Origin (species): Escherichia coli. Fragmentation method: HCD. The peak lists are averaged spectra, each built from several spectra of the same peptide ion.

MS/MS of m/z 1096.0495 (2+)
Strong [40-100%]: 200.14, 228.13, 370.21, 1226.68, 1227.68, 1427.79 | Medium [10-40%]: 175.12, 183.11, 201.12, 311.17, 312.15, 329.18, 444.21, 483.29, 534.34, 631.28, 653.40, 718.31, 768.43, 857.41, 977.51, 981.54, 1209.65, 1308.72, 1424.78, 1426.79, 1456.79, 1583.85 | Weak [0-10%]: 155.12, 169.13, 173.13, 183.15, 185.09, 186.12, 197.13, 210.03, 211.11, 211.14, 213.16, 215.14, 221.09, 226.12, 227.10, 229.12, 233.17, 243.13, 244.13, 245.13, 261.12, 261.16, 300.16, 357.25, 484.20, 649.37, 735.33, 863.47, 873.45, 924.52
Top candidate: N[+0.9840]LTDYGAFVDLGGVDGLLHIT
Match confidence: very high, 99%
Other possibilities: none
PTMs: deamidation on N1
Chemical formula: C99H151N23O33
Calculated mass: 2190.0845 Da
Matched intensity: 39%
From protein: Small ribosomal subunit protein bS1 (rpsA, P0AG67)
Location: 201-221
Assignments: 370.21 y3 +HIT, 483.29 y4 +L, 653.40 y6 +GL, 768.43 y7 +D, 924.52 y9 +GV, 981.54 y10 +G, 1209.65 y12 +DL, 1308.72 y13 +V, 1583.85 y16 +GAF, 229.12 b2 +N[+0.9840]L, 215.14 y2-H2O, 211.11 b2-H2O, 312.15 b3-H2O, 718.31 b7-H2O, 201.12 a2, 228.13 int(LGG)